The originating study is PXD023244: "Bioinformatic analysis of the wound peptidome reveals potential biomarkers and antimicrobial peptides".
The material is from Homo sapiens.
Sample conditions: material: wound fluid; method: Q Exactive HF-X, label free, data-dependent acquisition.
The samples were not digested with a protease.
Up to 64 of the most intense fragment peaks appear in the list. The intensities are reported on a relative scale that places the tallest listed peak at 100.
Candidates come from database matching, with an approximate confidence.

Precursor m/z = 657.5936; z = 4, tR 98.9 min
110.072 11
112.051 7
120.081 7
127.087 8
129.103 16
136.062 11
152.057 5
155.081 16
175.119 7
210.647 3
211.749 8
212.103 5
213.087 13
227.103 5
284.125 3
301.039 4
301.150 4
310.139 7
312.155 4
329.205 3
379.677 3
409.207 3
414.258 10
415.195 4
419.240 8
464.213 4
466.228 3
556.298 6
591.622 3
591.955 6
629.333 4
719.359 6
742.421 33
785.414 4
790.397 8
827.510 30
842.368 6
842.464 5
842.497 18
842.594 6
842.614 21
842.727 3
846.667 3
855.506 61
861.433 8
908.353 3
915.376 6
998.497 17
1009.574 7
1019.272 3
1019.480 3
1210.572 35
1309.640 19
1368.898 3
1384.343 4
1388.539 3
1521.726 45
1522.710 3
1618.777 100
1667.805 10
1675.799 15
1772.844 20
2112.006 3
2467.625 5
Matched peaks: y1+ at 175.119; y3+ at 419.240; y4+ at 556.298; y5+ at 719.359; y6+ at 790.397; y7+ at 861.433; y8+ at 998.497; y10+ at 1210.572; y11+ at 1309.640; y13+ at 1521.726; y14+ at 1618.777; y15+ at 1675.799; y16+ at 1772.844; y16+++ at 591.622; b7+ at 742.421; b8+ at 855.506; b10+ at 1009.574; a8+ at 827.510; internal-PG-CO at 127.087; internal-PG at 155.081; internal-PD at 213.087; internal-PPD at 310.139; internal-PDV at 312.155; internal-PPDV at 409.207; internal-PGPPD at 464.213; Imm-H at 110.072; Imm-F at 120.081
Likeliest peptide: LSSRQLGLPGPPDVPDHAAYHPFR
ID confidence: 0.99
Other possibilities: none in contention
PTMs: none
Formula: C119H179N35O33
From protein: Inter-alpha-trypsin inhibitor heavy chain H4 (ITIH4, Q14624)
Organism: Homo sapiens
Precursor neutral mass: 2626.345 Da
Order not shown by the fragments: L1-G7, P12-D13, P15-D16, P22-F23